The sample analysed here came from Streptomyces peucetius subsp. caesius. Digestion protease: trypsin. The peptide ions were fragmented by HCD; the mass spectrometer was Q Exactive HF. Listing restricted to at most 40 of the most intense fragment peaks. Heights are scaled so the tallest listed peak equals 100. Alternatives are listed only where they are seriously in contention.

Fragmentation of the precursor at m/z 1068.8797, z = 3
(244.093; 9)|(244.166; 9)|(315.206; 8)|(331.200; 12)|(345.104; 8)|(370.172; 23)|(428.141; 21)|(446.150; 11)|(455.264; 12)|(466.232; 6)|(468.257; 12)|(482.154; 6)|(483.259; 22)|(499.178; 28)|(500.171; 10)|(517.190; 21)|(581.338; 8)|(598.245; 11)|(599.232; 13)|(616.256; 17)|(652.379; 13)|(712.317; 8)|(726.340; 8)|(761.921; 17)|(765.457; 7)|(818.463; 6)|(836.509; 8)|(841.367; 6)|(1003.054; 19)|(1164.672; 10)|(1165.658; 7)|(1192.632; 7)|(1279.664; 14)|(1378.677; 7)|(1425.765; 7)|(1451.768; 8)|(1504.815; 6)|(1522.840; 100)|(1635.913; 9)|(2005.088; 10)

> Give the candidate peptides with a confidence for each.
DDNTAVIEVNEPSANLPGGFSLQALAIHSPK [99%]

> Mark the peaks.
244.093 [int(NE)], 244.166 [y2], 331.200 [y3], 345.104 [b3], 370.172 [int(PSAN)], 428.141 [b4-H2O], 446.150 [b4], 468.257 [y4], 483.259 [int(PSANL)], 499.178 [b5-H2O], 500.171 [b5-NH3], 517.190 [b5], 581.338 [y5], 598.245 [b6-H2O], 599.232 [b6-NH3], 616.256 [b6], 652.379 [y6], 712.317 [b7-NH3], 761.921 [y15(2+)], 765.457 [y7], 818.463 [y16(2+)], 836.509 [y8], 841.367 [b8-NH3], 1003.054 [y20(2+)], 1164.672 [y11], 1425.765 [y14], 1504.815 [y15-H2O], 1522.840 [y15], 1635.913 [y16], 2005.088 [y20]

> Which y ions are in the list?
y2, y3, y4, y5, y6, y7, y8, y11, y14, y15, y16 and y20.

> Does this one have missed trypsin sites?
No missed sites.

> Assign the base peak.
The peak at m/z 1522.840 comes from y15, that is, the last 15 residues (PGGFSLQALAIHSPK), charge 1+.

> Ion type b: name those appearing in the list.
b3, b4, b5 and b6.